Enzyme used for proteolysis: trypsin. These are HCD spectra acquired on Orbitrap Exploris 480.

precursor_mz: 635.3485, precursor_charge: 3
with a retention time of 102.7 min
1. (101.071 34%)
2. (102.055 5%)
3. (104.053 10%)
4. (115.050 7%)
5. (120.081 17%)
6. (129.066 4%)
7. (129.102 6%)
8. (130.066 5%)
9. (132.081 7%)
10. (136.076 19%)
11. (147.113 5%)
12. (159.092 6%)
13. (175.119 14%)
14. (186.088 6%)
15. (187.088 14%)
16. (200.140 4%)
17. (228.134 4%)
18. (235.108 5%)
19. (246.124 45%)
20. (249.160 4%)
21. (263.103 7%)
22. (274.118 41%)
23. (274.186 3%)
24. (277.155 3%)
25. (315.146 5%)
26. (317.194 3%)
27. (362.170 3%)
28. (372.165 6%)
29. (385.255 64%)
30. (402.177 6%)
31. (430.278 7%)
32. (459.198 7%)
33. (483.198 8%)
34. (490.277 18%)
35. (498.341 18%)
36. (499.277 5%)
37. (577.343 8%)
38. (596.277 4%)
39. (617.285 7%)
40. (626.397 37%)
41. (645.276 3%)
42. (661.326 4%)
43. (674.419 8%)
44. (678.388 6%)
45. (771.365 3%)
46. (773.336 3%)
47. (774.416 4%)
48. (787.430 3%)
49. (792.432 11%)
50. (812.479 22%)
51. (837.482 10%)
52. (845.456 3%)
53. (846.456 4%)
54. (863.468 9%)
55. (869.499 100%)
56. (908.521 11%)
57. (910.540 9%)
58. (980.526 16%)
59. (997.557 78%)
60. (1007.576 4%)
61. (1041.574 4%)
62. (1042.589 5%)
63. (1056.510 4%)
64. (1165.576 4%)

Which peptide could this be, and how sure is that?
#1 KVDALVIGGGMANTFIAAR (99%)

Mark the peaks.
immonium M = 104.053, immonium F = 120.081, y1 = 175.119, y3 = 317.194, y4 = 430.278, y5 = 577.343, b6 = 626.397, y6 = 678.388, y7-H2O = 774.416, y7 = 792.432, y8-H2O = 845.456, y8-NH3 = 846.456, y8 = 863.468, b10 = 910.540, b11 = 1041.574, y12 = 1165.576
Further peaks fit a co-eluting peptide: SWQGWQIPIR/2 at m/z 635.84, with b2 = 274.118, y3 = 385.255, b3 = 402.177, b4 = 459.198, y4 = 498.341, b5 = 645.276, b6 = 773.336, y6 = 812.479, y7 = 869.499, y8 = 997.557